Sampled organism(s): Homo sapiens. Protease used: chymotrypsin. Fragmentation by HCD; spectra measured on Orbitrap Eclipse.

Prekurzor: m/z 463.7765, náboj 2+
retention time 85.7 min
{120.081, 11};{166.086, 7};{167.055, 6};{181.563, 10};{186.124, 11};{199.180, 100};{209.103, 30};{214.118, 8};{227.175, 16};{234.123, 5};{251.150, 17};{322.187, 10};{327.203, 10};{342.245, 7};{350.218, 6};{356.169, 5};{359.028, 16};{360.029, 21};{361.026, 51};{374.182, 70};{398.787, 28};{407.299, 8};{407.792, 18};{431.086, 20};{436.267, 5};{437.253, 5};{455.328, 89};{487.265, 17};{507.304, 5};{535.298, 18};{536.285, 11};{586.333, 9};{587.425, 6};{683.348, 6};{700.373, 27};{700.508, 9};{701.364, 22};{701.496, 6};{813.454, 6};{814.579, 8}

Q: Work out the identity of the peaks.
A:
m/z 120.08: immonium F
m/z 166.09: y1+
m/z 199.18: a2+
m/z 227.18: b2+
m/z 322.19: IHA internal
m/z 327.20: INV internal
m/z 350.22: VIH internal
m/z 356.17: y3-H2O+
m/z 374.18: y3+
m/z 487.27: y4+
m/z 586.33: y5+
m/z 683.35: y6-NH3+
m/z 700.37: y6+
m/z 813.45: y7+

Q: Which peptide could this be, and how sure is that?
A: LINVIHAF (prob. 99%)